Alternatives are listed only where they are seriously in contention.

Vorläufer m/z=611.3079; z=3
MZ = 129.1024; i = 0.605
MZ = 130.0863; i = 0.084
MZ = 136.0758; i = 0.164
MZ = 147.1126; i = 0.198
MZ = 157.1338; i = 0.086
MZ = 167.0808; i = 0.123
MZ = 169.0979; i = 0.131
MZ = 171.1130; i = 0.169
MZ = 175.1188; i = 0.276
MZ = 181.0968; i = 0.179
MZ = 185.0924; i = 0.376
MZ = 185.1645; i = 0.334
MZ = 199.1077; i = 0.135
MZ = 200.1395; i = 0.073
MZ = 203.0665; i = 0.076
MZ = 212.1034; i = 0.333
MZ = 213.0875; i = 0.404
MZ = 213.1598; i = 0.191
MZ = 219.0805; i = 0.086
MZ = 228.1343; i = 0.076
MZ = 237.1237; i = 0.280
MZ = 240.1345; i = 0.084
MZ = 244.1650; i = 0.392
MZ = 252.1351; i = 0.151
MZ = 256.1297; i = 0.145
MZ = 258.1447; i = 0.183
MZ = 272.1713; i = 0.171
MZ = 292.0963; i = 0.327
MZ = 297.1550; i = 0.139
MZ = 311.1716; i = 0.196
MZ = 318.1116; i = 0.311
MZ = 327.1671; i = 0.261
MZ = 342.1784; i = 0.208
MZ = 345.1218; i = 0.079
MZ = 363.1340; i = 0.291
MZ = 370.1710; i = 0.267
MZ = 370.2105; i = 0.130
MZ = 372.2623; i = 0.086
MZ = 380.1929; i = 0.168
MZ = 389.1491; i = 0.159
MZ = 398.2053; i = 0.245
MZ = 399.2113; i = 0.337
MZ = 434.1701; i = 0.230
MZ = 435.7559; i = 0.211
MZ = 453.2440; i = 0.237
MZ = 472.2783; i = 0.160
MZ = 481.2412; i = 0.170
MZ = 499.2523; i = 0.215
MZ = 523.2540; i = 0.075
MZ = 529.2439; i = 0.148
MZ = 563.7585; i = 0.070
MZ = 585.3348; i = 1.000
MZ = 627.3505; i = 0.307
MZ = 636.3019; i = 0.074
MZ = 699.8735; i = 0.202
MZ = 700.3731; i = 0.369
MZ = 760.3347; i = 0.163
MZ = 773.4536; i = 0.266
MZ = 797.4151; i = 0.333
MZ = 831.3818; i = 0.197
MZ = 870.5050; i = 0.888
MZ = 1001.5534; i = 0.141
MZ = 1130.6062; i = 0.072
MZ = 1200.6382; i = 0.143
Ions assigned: 147.1126 -> y1; 244.1650 -> y2; 372.2623 -> y3; 773.4536 -> y8; 870.5050 -> y9; 435.7559 -> y9^2+; 1001.5534 -> y10; 1200.6382 -> y13; 699.8735 -> y15^2+; 292.0963 -> b3; 363.1340 -> b4; 434.1701 -> b5; 760.3347 -> b9; 129.1024 -> y1-H2O; 130.0863 -> y1-NH3; 345.1218 -> b4-H2O; 370.1710 -> b5-CH4SO; 240.1345 -> internal-AAP; 256.1297 -> internal-PSA; 327.1671 -> internal-PTAG; 398.2053 -> internal-PTAGA; 499.2523 -> internal-PSAATA; 529.2439 -> internal-PTAGAM
Matches:
- SGM(ox)AAPTAGAMPSAATAKPK [confident, 99%]
Elemental formula: C76H130N22O26S2
Explained intensity: 39%
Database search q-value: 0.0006
Protein: Vesicle-fusing ATPase (PANT1444_LOCUS8166, A0A7S0EJ99)
Residues: 73-92
Peptide ends: one end was not made by the enzyme
Order taken from the database: S1-M3, P6-T7, A8-G9, S13-A17

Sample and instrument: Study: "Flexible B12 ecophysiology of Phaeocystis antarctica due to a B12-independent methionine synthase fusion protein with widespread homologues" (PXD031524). Organism(s): Phaeocystis antarctica. Proteins were cut into peptides with trypsin. The experiment used Q Exactive as its mass spectrometer.